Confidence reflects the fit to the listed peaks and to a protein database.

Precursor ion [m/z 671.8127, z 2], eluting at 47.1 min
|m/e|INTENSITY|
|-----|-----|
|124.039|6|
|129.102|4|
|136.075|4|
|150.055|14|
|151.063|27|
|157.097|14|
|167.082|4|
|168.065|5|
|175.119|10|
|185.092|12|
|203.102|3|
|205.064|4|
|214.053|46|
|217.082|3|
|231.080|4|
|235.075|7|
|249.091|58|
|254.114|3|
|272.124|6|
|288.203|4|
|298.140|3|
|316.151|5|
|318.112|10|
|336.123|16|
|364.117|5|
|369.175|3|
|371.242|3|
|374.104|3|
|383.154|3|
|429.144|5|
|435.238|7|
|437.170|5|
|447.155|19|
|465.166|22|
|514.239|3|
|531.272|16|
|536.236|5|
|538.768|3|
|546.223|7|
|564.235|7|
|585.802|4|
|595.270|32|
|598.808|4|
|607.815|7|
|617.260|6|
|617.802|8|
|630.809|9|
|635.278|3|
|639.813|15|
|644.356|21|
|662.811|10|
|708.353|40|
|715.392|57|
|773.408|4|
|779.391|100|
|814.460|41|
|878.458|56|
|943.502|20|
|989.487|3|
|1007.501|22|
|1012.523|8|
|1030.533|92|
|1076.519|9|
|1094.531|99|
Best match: TM(+15.99)SEVALC(+57.02)M(+15.99)LR (confident)
Theoretical neutral mass: 1341.6091 Da; Precursor error: +1.3 ppm; Matched intensity: 81%; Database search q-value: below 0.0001; Protein: Uncharacterized protein (KIW84_034204, A0A9D4Y2V5); Location: 244-254; Residues whose order the peaks leave open: T1-M2
Annotation:
mz,ion
779.391,y(6)+
1094.531,y(9)+
1030.533,y(9)-CH4SO+
249.091,b(2)+
715.392,y(6)-CH4SO+
878.458,y(7)+
814.460,y(7)-CH4SO+
708.353,y(5)+
595.270,y(4)+
1007.501,y(8)+
465.166,b(4)+
644.356,y(5)-CH4SO+
943.502,y(8)-CH4SO+
447.155,b(4)-H2O+
336.123,b(3)+
531.272,y(4)-CH4SO+
639.813,precursor-CH4SO++
185.092,b(2)-CH4SO+
175.119,y(1)+
662.811,precursor-H2O++
318.112,b(3)-H2O+
1076.519,y(9)-H2O+
546.223,b(5)-H2O+
435.238,y(3)+
564.235,b(5)+
235.075,int M(+15.99)S
272.124,b(3)-CH4SO+
617.260,b(6)-H2O+
536.236,a(5)+
437.170,a(4)+
364.117,int M(+15.99)SE
316.151,int SEV
288.203,y(2)+
231.080,b(2)-H2O+
538.768,y(9)-H2O++
217.082,int SE
298.140,int SEV-H2O
371.242,y(3)-CH4SO+
989.487,y(8)-H2O+

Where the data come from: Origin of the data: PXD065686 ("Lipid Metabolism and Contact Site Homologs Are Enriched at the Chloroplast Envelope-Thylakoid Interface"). The sample is from Lathyrus oleraceus. Sample details: material: chloroplast membrane fraction; extract: sucrose gradient membrane fraction, in-gel tryptic digest. The protein sample was treated with trypsin for digestion. Which instrument? Orbitrap Eclipse.